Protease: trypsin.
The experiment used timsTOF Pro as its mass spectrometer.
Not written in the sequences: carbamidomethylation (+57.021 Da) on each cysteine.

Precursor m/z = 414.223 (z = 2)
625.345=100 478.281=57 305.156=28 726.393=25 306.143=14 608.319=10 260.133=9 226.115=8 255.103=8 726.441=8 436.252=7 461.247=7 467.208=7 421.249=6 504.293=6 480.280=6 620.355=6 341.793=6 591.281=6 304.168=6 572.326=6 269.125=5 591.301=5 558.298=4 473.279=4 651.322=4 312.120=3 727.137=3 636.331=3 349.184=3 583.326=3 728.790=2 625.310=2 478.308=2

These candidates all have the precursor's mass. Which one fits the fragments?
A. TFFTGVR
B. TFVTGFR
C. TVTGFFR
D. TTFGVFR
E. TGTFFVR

The answer is TTFGVFR, option D. Matches (b and y ions) = 1 for A, 1 for B, 1 for C, 4 for D and 2 for E.

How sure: near certain
Fragment ions:
mz,ion
304.168,internal-FGV
305.156,y2-NH3
306.143,internal-TFG
421.249,y3
461.247,y4-NH3
478.281,y4
608.319,y5-NH3
625.345,y5
726.393,y6